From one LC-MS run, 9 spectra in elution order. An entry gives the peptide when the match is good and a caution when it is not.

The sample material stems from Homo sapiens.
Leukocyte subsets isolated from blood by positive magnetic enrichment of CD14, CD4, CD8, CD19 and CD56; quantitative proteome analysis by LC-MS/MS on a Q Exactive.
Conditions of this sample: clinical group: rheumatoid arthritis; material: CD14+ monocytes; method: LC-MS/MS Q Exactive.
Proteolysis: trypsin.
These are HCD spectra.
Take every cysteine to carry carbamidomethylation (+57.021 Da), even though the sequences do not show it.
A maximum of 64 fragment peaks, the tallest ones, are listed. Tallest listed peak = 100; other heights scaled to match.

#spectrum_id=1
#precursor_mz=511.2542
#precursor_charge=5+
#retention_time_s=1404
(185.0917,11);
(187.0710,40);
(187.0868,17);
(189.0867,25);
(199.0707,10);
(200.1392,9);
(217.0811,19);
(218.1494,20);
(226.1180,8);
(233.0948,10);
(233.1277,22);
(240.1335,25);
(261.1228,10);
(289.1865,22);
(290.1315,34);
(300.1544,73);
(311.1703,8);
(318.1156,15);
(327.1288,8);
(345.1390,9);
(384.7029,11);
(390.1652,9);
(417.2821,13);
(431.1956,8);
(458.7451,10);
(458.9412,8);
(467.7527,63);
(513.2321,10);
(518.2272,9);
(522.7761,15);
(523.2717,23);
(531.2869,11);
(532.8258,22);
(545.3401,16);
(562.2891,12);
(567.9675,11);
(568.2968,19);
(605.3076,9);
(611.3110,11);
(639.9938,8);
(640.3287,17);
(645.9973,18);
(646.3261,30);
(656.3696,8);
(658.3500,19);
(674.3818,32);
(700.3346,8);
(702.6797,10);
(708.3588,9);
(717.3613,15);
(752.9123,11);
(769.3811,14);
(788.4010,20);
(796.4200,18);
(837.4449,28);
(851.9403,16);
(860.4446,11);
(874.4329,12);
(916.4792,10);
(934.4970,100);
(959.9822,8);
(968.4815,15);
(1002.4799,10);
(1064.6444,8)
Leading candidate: LGEMWSEQSAKDKQPYEQKAAK, probability 0.99
Theoretical neutral mass: 2551.2377 Da; Neutral mass: 2551.235 Da
Annotation: int GE = 187.0710, int SE-CO = 189.0867, int SE-H2O = 199.0707, y2-H2O = 200.1392, int SE = 217.0811, y2 = 218.1494, int QP = 226.1180, int PY-CO = 233.1277, int PY = 261.1228, y3 = 289.1865, b3 = 300.1544, int SEQ-H2O = 327.1288, int SEQ = 345.1390, int PYE = 390.1652, y4 = 417.2821, b4 = 431.1956, y8-H2O++ = 458.7451, y8++ = 467.7527, int QPYE = 518.2272, y9-H2O++ = 522.7761, y9-NH3++ = 523.2717, y14+++ = 531.2869, y5 = 545.3401, y17+++ = 645.9973, y17+++ M+1 = 646.3261, y6-H2O = 656.3696, y6 = 674.3818, y13++ = 752.9123, y14++ = 796.4200, y7 = 837.4449, y15-NH3++ = 851.9403, y8-H2O = 916.4792, y8 = 934.4970, y17-NH3++ = 959.9822, y17++ = 968.4815

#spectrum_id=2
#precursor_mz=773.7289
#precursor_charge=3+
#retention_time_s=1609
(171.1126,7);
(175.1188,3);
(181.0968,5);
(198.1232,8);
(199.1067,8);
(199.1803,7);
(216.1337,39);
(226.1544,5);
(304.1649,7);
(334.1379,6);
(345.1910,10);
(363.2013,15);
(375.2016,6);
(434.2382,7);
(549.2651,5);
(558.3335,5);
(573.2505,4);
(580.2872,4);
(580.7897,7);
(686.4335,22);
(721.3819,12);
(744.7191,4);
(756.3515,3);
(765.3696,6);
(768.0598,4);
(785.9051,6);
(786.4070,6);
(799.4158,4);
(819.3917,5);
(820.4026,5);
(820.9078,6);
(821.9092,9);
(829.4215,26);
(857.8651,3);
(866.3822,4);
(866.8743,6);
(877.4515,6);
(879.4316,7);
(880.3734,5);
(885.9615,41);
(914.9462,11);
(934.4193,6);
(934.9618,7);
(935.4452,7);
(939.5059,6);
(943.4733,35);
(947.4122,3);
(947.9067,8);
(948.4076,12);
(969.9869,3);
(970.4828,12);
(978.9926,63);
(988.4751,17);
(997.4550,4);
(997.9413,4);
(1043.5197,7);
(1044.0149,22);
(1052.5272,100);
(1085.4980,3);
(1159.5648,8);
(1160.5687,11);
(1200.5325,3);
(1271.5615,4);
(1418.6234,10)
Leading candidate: SKFADLSEAANRNNDALRQAK, probability 0.90
Theoretical neutral mass: 2318.1727 Da; Neutral mass: 2318.165 Da
Annotation: b2-H2O = 198.1232, b2-NH3 = 199.1067, b2 = 216.1337, int FAD = 334.1379, b3-H2O = 345.1910, b3 = 363.2013, b4 = 434.2382, b5 = 549.2651, y6 = 686.4335, y13++ = 721.3819, y20+++ = 744.7191, parent-NH3+++ = 768.0598, y14++ = 785.9051, y14++ M+1 = 786.4070, y15-NH3++ = 820.9078, y15++ = 829.4215, y16-NH3++ = 877.4515, y16++ = 885.9615, y17-NH3++ = 934.9618, y17++ = 943.4733, y18-H2O++ = 969.9869, y18-NH3++ = 970.4828, y18++ = 978.9926, y19-H2O++ = 1043.5197, y19-NH3++ = 1044.0149, y19++ = 1052.5272

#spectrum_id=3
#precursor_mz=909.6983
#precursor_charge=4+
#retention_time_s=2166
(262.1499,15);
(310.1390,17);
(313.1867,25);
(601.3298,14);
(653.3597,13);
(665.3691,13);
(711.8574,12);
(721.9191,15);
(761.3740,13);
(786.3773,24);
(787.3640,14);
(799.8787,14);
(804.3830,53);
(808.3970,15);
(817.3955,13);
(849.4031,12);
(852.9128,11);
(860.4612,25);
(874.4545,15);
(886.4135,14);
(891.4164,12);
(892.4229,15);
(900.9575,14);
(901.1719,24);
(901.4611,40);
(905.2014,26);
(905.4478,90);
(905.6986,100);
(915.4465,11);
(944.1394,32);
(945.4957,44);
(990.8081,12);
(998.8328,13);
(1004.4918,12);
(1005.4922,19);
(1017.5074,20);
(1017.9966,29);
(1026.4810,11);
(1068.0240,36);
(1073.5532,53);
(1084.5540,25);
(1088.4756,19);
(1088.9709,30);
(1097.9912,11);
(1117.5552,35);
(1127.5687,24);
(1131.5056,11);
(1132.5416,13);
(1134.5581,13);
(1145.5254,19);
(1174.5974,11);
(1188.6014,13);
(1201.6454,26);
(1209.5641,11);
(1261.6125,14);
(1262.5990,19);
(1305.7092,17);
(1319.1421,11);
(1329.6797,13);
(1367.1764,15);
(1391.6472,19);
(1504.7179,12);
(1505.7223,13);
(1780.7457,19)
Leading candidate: QQEEKIEKMRAEDGENYDIKKQAEILQESR, probability 0.90
Theoretical neutral mass: 3634.7897 Da; Neutral mass: 3634.764 Da
Annotation: y2 = 262.1499, y10++ = 601.3298, y11++ = 665.3691, y12++ = 721.9191, b13-NH3++ = 799.8787, b13++ = 808.3970, y7 = 874.4545, b15-H2O++ = 892.4229, parent-H2O++++ = 905.2014, parent-NH3++++ = 905.4478, parent-NH3++++ M+1 = 905.6986, y8 = 945.4957, y9 = 1073.5532, b18-H2O++ = 1088.4756, b18-NH3++ = 1088.9709, b19-NH3++ = 1145.5254, y10 = 1201.6454, b20-NH3++ = 1209.5641, y23-H2O++ = 1367.1764

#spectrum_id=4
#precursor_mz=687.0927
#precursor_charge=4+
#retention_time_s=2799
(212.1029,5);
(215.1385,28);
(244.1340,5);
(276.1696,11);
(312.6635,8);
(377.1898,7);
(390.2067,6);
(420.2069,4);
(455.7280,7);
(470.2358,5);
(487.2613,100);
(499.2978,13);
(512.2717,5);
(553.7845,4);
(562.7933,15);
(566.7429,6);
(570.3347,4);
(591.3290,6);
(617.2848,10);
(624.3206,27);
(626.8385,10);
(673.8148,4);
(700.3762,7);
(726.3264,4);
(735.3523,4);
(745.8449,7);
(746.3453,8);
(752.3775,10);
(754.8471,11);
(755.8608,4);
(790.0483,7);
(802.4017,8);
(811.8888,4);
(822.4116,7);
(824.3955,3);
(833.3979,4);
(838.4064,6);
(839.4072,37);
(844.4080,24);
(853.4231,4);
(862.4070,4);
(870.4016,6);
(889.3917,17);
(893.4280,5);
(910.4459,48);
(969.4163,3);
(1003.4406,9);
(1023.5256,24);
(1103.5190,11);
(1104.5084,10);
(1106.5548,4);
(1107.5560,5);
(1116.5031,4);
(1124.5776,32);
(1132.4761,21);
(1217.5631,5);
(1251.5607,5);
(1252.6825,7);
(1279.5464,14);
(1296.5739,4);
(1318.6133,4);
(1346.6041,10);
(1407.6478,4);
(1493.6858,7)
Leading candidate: TLYGRPNWDNEFKTIASQHPNTR, probability 0.99
Theoretical neutral mass: 2744.3419 Da; Neutral mass: 2744.342 Da
Annotation: int PN = 212.1029, b2 = 215.1385, y4++ = 244.1340, y2 = 276.1696, y5++ = 312.6635, int YGR = 377.1898, y3 = 390.2067, y7++ = 420.2069, y8++ = 455.7280, y4-NH3 = 470.2358, y4 = 487.2613, y9++ = 512.2717, y10-H2O++ = 553.7845, y10++ = 562.7933, b5 = 591.3290, y5 = 624.3206, y11++ = 626.8385, b11++ = 673.8148, y12++ = 700.3762, y6-NH3 = 735.3523, y6 = 752.3775, y20+++ = 790.0483, y7 = 839.4072, y21+++ = 844.4080, y8-NH3 = 893.4280, y8 = 910.4459, y9 = 1023.5256, b9 = 1103.5190, y10-H2O = 1106.5548, y10-NH3 = 1107.5560, y10 = 1124.5776, b10 = 1217.5631, y11 = 1252.6825, a11 = 1318.6133, b11 = 1346.6041, b12 = 1493.6858

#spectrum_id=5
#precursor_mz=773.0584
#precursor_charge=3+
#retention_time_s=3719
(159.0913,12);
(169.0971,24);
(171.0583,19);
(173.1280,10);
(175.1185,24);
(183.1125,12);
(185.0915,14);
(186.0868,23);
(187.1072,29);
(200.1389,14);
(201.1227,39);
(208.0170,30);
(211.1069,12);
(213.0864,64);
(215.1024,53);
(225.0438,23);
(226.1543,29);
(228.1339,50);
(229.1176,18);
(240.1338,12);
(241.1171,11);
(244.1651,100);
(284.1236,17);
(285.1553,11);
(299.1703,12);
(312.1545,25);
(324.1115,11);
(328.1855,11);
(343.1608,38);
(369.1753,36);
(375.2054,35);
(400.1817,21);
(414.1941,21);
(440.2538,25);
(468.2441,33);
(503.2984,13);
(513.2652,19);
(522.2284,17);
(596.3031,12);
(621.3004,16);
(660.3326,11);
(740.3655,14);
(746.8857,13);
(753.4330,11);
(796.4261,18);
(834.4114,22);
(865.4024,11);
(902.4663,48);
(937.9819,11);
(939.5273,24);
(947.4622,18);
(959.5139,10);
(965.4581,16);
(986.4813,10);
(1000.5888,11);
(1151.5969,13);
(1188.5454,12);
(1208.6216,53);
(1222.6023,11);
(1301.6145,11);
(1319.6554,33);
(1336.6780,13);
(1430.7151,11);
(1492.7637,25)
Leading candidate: VDIN[Deamidated]APDVGVQGPDWHLKMPK, probability 0.60 / VDINAPDVGVQGPDWHLKMPK via the M+1 peak, probability 0.40
Neutral mass: 2316.153 Da
Annotation, taking the likeliest candidate: immonium W = 159.0913, a2 = 187.1072, b2 = 215.1024, y2-H2O = 226.1543, y2 = 244.1651, int N[Deamidated]AP = 284.1236, int GVQ = 285.1553, int PDV = 312.1545, b3 = 328.1855, int PDVG = 369.1753, y3 = 375.2054, int PDVGV = 468.2441, y4 = 503.2984, y10-NH3++ = 596.3031, y11-NH3++ = 660.3326, y13++ = 746.8857, y6 = 753.4330, y14++ = 796.4261, b9-NH3 = 865.4024, y16++ = 902.4663, y17++ = 937.9819, y7 = 939.5273, y18-H2O++ = 986.4813, y9 = 1151.5969, y10 = 1208.6216, y11-NH3 = 1319.6554, y11 = 1336.6780, y13 = 1492.7637

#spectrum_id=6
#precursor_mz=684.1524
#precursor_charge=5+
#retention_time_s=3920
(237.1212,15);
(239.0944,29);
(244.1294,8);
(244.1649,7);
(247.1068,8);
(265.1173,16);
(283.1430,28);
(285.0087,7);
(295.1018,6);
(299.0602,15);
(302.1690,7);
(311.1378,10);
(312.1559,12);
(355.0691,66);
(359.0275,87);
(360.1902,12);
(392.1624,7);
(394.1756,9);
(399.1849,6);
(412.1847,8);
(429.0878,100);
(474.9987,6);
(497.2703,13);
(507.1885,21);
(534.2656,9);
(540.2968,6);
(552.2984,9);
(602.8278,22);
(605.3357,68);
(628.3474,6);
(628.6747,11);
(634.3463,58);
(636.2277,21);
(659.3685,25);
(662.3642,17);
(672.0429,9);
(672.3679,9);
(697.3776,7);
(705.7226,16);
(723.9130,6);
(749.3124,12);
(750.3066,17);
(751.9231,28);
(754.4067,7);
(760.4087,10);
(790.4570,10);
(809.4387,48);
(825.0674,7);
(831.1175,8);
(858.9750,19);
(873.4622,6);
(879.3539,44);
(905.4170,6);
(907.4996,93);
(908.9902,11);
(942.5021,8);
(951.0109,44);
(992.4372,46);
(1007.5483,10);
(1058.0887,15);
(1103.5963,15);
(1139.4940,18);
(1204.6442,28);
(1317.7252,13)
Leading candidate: DKPMYDEIFYTLSPVDGKITGANAKKEMVR, probability 0.99
Theoretical neutral mass: 3415.7156 Da; Neutral mass: 3415.726 Da
Annotation: int YT-CO = 237.1212, b2 = 244.1294, int YT-H2O = 247.1068, int YT = 265.1173, int FY-CO = 283.1430, int TLS = 302.1690, int FY = 311.1378, int PVD = 312.1559, int PMY = 392.1624, int FYT-H2O = 394.1756, int SPVD = 399.1849, int FYT = 412.1847, int PVDGK = 497.2703, int PMYD = 507.1885, y4 = 534.2656, y10++ = 552.2984, y11++ = 602.8278, y17+++ = 605.3357, y18+++ = 634.3463, int PMYDE = 636.2277, y12++ = 659.3685, y5 = 662.3642, y19+++ = 672.0429, y20+++ = 705.7226, int PMYDEI = 749.3124, b6 = 750.3066, y14++ = 751.9231, y6 = 790.4570, y15++ = 809.4387, y16++ = 858.9750, b7 = 879.3539, y17++ = 907.4996, y18-NH3++ = 942.5021, y18++ = 951.0109, b8 = 992.4372, y19++ = 1007.5483, y20++ = 1058.0887, y10 = 1103.5963, b9 = 1139.4940, y11 = 1204.6442, y12 = 1317.7252

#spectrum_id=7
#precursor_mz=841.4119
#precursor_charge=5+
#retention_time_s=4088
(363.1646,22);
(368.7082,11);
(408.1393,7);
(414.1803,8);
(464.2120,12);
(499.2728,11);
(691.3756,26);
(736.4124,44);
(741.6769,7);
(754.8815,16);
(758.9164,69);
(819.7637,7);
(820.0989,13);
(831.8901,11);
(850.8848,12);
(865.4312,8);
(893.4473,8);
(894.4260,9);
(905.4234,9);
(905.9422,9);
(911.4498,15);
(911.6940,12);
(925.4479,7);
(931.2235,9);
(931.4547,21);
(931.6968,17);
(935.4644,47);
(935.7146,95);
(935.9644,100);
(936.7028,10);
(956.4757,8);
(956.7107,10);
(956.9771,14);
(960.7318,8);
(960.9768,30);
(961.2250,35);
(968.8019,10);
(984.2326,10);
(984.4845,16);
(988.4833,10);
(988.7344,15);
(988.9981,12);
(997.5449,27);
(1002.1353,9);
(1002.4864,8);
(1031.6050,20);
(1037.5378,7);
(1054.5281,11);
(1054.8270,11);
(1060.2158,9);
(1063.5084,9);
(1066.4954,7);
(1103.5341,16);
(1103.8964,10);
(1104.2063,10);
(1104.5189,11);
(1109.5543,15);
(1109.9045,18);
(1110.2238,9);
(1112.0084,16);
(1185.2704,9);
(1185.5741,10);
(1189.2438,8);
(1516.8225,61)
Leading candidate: YAQTPANMFYIVACDNRDQRRDPPQYPVVPVHLDR via the M+1 peak, probability 0.40 / YAQTPAN[Deamidated]MFYIVACDNRDQRRDPPQYPVVPVHLDR, probability 0.20 / YAQTPANMFYIVACDN[Deamidated]RDQRRDPPQYPVVPVHLDR, probability 0.20 / YAQTPANMFYIVACDNRDQ[Deamidated]RRDPPQYPVVPVHLDR, probability 0.10
Neutral mass: 4202.023 Da (M+1 peak)
Annotation, taking the likeliest candidate: b3 = 363.1646, y6++ = 368.7082, int PANM = 414.1803, b4 = 464.2120, y17+++ = 691.3756, y6 = 736.4124, y13++ = 758.9164, y20+++ = 819.7637, y20+++ M+1 = 820.0989, y22+++ = 911.4498, y9 = 1031.6050, y26+++ = 1060.2158, y13 = 1516.8225

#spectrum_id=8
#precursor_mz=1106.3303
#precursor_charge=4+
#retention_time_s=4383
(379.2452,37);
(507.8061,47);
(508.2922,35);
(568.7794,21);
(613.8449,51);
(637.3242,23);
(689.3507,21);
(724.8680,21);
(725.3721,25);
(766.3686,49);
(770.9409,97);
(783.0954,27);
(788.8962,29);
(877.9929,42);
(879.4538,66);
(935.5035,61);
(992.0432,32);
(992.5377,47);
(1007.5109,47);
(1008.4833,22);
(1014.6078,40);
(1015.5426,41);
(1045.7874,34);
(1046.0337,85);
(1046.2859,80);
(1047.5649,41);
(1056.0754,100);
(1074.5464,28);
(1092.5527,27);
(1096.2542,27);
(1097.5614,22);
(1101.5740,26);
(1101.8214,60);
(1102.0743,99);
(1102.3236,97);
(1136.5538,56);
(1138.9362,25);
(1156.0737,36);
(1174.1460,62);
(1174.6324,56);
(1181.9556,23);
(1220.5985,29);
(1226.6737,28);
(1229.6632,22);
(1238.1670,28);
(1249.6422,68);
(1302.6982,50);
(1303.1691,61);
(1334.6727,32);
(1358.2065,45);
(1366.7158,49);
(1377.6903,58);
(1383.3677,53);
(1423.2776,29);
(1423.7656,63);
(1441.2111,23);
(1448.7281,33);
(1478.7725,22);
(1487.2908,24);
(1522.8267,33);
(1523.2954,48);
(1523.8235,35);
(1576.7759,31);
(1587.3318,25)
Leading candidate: KLHEEEIQELQAQIQEQHVQIDVDVSKPDLTAALRDVR via the M+1 peak, probability 0.90
Theoretical neutral mass: 4420.2987 Da; Neutral mass: 4421.292 Da (M+1 peak)
Annotation: b3 = 379.2452, y9++ = 507.8061, b4 = 508.2922, b9++ = 568.7794, y11++ = 613.8449, b5 = 637.3242, b11++ = 689.3507, b12++ = 724.8680, b12++ M+1 = 725.3721, b6 = 766.3686, y14++ = 770.9409, y21+++ = 783.0954, b13++ = 788.8962, y16++ = 877.9929, b7 = 879.4538, y17++ = 935.5035, y18++ = 992.0432, y18++ M+1 = 992.5377, b8 = 1007.5109, y9 = 1014.6078, y27+++ = 1015.5426, y36++++ = 1045.7874, y36++++ M+1 = 1046.0337, y36++++ M+2 = 1046.2859, y19-NH3++ = 1047.5649, y19++ = 1056.0754, b18-H2O++ = 1097.5614, parent-H2O++++ = 1101.5740, parent-NH3++++ = 1101.8214, parent-NH3++++ M+1 = 1102.0743, parent-NH3++++ M+2 = 1102.3236, b9 = 1136.5538, y30+++ = 1138.9362, b19++ = 1156.0737, y21++ = 1174.1460, y11 = 1226.6737, y22-NH3++ = 1229.6632, y22++ = 1238.1670, b10 = 1249.6422, y23++ = 1302.6982, y24-NH3++ = 1358.2065, y24++ = 1366.7158, b11 = 1377.6903, b36+++ = 1383.3677, y25++ = 1423.2776, b24++ = 1441.2111, b12 = 1448.7281, y26-NH3++ = 1478.7725, y26++ = 1487.2908, y27++ = 1522.8267, b13 = 1576.7759

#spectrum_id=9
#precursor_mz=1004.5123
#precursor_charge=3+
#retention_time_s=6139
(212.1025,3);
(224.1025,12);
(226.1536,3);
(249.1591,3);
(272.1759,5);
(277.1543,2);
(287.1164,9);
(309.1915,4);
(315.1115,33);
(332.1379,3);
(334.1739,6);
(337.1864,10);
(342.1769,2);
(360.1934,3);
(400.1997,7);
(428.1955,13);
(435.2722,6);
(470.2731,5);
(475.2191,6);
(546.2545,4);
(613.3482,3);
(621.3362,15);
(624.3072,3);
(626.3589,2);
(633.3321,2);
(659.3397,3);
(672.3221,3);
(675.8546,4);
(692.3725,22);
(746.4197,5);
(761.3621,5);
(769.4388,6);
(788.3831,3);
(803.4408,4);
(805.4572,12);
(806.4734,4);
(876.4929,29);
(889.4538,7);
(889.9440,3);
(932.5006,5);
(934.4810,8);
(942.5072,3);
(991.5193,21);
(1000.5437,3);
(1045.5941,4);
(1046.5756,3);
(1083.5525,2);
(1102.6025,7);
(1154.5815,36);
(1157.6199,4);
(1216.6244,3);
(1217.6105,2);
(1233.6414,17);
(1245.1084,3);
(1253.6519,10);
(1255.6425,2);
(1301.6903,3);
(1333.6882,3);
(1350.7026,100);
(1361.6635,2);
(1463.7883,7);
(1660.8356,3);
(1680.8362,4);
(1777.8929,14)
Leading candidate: WLKGQGVYLGMPGCLPVYDALAGEFIR via the M+1 peak, probability 0.90
Theoretical neutral mass: 3009.5245 Da; Neutral mass: 3010.515 Da (M+1 peak)
Annotation: int YL-CO = 249.1591, a2 = 272.1759, int YL = 277.1543, int PGC = 315.1115, int YLG = 334.1739, int GQGV = 342.1769, int PVY = 360.1934, int PGCL = 428.1955, y3 = 435.2722, int PVYD = 475.2191, int PVYDA = 546.2545, b5 = 613.3482, y5 = 621.3362, int PVYDAL = 659.3397, y12++ = 675.8546, y6 = 692.3725, b7 = 769.4388, y7 = 805.4572, y8 = 876.4929, y16++ = 889.4538, b8 = 932.5006, y9 = 991.5193, b10 = 1102.6025, y10 = 1154.5815, b11-NH3 = 1216.6244, b11 = 1233.6414, y11 = 1253.6519, y12-NH3 = 1333.6882, y12 = 1350.7026, y13 = 1463.7883, b15 = 1660.8356, y15 = 1680.8362, y16 = 1777.8929